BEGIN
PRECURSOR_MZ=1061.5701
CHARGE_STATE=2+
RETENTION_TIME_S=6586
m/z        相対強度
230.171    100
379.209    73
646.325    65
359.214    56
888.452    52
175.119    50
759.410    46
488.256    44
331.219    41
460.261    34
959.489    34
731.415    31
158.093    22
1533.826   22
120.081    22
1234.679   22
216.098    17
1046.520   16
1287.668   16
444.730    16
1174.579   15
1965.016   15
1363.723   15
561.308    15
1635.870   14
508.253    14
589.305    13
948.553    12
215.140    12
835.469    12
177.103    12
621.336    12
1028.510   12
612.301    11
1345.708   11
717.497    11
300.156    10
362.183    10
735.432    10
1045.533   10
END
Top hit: (+229.16)-EETGIEASQLTIIEGFR
Confidence: secure, 99%
Not ruled out: nothing close
PTMs: a TMT 6/10/11-plex tag on the N-terminus | Molecular formula: C90[13C]4H153N22[15N]O32 | Calculated monoisotopic mass: 2121.1157 Da | Precursor mass error: +4.7 ppm | Intensity explained: 90% | Bond coverage: 14 of 16 | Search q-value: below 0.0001 | Source protein: Bis(5'-nucleosyl)-tetraphosphatase [asymmetrical] (Nudt2, P56380) | Taxon: Mus musculus
Peak labels: 230.171 whole tag; 379.209 y3; 646.325 b4; 359.214 b1; 888.452 b6; 175.119 y1; 759.410 b5; 488.256 b2; 331.219 a1; 460.261 a2; 959.489 b7; 731.415 a5; 158.093 y1-NH3; 1533.826 y14; 120.081 imm F; 1234.679 y11; 216.098 int. SQ; 1046.520 b8; 1287.668 b10; 1174.579 b9; 1363.723 y12; 561.308 a3; 508.253 y4; 589.305 b3; 948.553 y8; 215.140 int. LT; 835.469 y7; 621.336 y5; 1028.510 b8-H2O; 1345.708 y12-H2O; 300.156 int. GIE; 362.183 y3-NH3

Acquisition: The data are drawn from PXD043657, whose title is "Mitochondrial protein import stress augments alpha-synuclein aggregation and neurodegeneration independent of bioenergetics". The sample material stems from Mus musculus. Recorded for this sample: material: spinal cord, Triton X-100 insoluble fraction; extract: 0.5% Triton X-100 insoluble fraction. Protease used: trypsin. Recorded on Orbitrap Fusion Lumos.